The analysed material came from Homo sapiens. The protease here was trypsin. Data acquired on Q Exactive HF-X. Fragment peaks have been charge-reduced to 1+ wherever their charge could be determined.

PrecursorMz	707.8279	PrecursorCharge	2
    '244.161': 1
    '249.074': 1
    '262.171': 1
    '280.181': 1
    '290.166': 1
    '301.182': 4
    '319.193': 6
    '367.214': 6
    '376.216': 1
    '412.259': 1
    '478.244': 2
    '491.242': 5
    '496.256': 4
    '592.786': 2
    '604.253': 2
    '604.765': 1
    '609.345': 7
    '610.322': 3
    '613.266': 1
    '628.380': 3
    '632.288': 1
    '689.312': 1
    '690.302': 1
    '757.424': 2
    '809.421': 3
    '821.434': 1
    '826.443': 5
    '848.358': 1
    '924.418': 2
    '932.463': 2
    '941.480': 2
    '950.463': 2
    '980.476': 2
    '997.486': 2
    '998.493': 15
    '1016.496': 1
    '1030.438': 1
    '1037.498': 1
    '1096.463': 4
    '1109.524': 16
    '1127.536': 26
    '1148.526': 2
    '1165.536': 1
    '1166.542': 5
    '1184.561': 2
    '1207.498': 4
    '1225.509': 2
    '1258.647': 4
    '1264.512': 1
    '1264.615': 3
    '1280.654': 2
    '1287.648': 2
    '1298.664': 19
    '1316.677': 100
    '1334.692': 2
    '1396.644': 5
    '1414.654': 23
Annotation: y10-H3PO4 at 1127.536, prec at 1414.654, y9-H3PO4 at 998.493, b3 at 319.193, y3 at 367.214, b11-H3PO4 at 1166.542, b5 at 491.242, y7-H3PO4 at 826.443, y9 at 1096.463, b3-H2O at 301.182, y4 at 496.256, y10-H2O at 1207.498, y5 at 628.380, b9-H3PO4 at 950.463, y8-H3PO4 at 941.480, y6 at 757.424, y7 at 924.418, y10-H2O++ at 604.253, y10 at 1225.509, y4-H2O at 478.244, b8-H3PO4 at 821.434, b7-H3PO4 at 689.312, y2 at 280.181, y10++ at 613.266, b11 at 1264.512, b10-H3PO4 at 1037.498, y2-H2O at 262.171, b4 at 376.216, y10-H2O++ isotope at 604.765, b9-H2O at 1030.438
Candidates, best first:
1. GK[Label:2H(4)]EGDS[Phospho]EK[Label:2H(4)]ESEK[Label:2H(4)] (high, 99%)
PTMs: a SILAC label on K2, phosphorylation on S6, a SILAC label on K8 and a SILAC label on K12
Error: -0.1 ppm
Bond coverage: 10 of 11
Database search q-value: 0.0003
Protein: SWI/SNF complex subunit SMARCC2 (SMARCC2, Q8TAQ2)
Residues: 801-812
Taxon: Homo sapiens
Order not shown by the fragments: G1-K2